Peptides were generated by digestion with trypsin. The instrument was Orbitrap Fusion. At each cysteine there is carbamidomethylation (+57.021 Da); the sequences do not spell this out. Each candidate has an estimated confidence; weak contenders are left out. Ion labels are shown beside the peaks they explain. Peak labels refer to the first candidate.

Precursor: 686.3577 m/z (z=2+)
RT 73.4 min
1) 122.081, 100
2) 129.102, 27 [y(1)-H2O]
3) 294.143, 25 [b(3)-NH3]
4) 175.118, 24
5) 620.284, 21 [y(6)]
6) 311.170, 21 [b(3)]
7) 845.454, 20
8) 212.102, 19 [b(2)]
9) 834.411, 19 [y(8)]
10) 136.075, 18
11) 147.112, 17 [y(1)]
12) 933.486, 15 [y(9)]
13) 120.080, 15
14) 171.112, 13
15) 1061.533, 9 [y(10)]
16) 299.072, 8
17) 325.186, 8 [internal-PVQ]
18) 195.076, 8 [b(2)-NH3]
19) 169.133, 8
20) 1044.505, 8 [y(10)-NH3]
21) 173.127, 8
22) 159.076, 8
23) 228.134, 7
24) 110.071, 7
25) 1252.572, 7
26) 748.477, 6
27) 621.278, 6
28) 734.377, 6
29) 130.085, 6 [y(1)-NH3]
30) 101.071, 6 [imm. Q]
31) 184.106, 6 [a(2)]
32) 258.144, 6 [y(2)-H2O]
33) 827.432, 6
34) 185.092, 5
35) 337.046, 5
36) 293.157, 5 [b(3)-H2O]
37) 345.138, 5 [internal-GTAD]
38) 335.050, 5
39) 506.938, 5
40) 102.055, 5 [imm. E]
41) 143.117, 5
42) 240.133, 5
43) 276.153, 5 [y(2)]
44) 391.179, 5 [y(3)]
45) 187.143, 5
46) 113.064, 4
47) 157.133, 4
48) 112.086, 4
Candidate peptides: {"NPVQVTIGTADEK": "99%"}
Monoisotopic mass: 1370.7042 Da | Precursor mass error: -2.4 ppm | Matched intensity: 44% | Bonds covered: 8 of 12 | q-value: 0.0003 | Residues whose order the peaks leave open: N1-P2, T6-I7, G8-A10